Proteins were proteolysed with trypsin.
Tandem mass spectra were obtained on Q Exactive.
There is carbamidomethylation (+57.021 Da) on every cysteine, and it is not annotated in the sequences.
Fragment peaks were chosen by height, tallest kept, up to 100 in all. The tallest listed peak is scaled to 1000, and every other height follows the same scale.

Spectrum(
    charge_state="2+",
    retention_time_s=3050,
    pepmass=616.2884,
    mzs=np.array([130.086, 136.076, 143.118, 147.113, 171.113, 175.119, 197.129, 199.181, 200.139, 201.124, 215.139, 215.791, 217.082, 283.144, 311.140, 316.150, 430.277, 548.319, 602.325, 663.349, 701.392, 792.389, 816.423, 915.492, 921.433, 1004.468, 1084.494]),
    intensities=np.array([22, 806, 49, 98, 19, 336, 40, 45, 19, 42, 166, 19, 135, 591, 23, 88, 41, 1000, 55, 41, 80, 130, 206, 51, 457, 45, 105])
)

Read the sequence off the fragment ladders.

Neutral precursor mass: 1230.562 Da, from m/z 616.2884 at charge 2+.

y series, read from the C-terminus, starting from water plus a proton (19.018):
y1 175.119: +156.101 = R
y? 548.319: +373.200 = a gap (residues unknown)
y? 663.349: +115.030 = D
y? 792.389: +129.040 = E
y? 921.433: +129.044 = E
y? 1084.494: +163.061 = Y
The last y ion falls 147.08 short of MH+, which corresponds to F

Result: FYEED{373.200}R, incomplete where a mass is shown.

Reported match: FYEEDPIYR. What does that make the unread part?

PIY accounts for the 373.200 gap (calc. 373.200).
The whole peptide comes to 1230.556 Da, against 1230.562 measured.

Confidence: 99%
Fragment ions: 136.076 (Y immonium); 175.119 (y1); 283.144 (a2); 311.140 (b2); 548.319 (y4); 663.349 (y5); 792.389 (y6); 921.433 (y7); 1084.494 (y8)